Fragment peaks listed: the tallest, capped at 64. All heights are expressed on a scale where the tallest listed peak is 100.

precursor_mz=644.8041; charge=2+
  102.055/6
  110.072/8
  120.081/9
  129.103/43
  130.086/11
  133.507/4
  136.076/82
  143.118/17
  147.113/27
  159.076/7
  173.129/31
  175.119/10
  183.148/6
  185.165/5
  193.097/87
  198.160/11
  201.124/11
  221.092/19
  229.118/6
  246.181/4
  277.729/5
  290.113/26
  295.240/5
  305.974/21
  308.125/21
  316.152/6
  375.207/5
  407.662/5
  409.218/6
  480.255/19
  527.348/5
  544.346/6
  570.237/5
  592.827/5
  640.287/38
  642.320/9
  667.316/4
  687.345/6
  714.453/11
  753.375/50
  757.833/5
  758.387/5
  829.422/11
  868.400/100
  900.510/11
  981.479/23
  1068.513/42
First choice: GYSIDLC(+57.02)AYAR
ID confidence: 99%
Mods: carbamidomethylation on C7
Molecular formula: C56H85N15O18S
Share of listed intensity explained: 67%
Measured neutral mass: 1287.594 Da
Annotation:
  175.119 y1
  409.218 y3
  480.255 y4
  640.287 y5
  753.375 y6
  868.400 y7
  981.479 y8
  1068.513 y9
  221.092 b2
  308.125 b3
  290.113 b3-H2O
  193.097 a2
  173.129 SI-CO internal
  201.124 SI internal
  229.118 ID internal
  316.152 SID internal
  136.076 immonium Y

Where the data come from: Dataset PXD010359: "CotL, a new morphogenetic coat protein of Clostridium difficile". The origin of the sample is Clostridioides difficile 630. Recorded for this sample: strain: 630; material: spores; extract: total spore proteins, urea 8 M. Digest: trypsin. Which instrument and fragmentation? Q Exactive HF and HCD.